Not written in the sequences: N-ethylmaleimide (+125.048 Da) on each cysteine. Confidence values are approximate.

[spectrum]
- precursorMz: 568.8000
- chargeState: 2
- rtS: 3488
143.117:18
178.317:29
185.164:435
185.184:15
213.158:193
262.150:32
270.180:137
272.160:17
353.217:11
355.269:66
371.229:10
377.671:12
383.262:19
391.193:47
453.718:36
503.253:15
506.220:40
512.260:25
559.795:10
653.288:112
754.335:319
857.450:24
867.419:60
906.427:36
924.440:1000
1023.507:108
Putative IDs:
* IVGLTFDESR | very strong, 99%
Modified residues: none
Monoisotopic mass: 1135.5873 Da
Mass error: -1.7 ppm
Matched intensity: 97%
Cleavages seen: 8 of 9
Measured neutral mass: 1135.585 Da
Stretches of unproven order: S9-R10
Peak assignments: 185.164 is a2, 213.158 is b2, 262.150 is y2, 270.180 is b3, 272.160 is int. GLT, 355.269 is a4, 371.229 is int. VGLT, 377.671 is y6^2, 383.262 is b4, 391.193 is y3, 453.718 is y8-18^2, 503.253 is y9-18^2, 506.220 is y4, 512.260 is y9^2, 559.795 is precursor-18^2, 653.288 is y5, 754.335 is y6, 867.419 is y7, 906.427 is y8-18, 924.440 is y8, 1023.507 is y9

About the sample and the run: Organisms in this study: Yarrowia lipolytica and Rhodotorula toruloides. Digestion was done with trypsin. Fragmentation by HCD.